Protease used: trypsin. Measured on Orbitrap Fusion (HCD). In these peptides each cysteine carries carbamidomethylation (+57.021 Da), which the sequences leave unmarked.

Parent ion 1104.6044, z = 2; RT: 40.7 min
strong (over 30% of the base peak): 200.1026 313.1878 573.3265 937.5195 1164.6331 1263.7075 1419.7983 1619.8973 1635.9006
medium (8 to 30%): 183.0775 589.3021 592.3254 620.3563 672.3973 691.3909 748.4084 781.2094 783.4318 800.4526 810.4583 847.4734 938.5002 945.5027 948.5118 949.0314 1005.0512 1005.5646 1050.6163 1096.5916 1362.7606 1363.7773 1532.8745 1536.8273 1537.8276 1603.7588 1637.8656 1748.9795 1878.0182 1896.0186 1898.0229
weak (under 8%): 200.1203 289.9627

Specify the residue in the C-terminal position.
K, that is, lysine.

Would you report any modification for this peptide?
Modifications to report: none.

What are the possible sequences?
AQLFESLGVVNIHQVPTLDK
Match confidence: confident
Not ruled out: none in contention

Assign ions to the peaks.
y5 = 573.3265; y6 = 672.3973; y7 = 800.4526; y8 = 937.5195; y10 = 1164.6331; y11 = 1263.7075; y12 = 1362.7606; y13 = 1419.7983; y14 = 1532.8745; y15 = 1619.8973; y15++ = 810.4583; y16 = 1748.9795; y17 = 1896.0186; y17++ = 948.5118; y18++ = 1005.0512; b2 = 200.1026; b3 = 313.1878; b5 = 589.3021; b9 = 945.5027; b14 = 1536.8273; b15 = 1635.9006; y7-NH3 = 783.4318; y17-H2O = 1878.0182; b2-NH3 = 183.0775; b14 iso1 = 1537.8276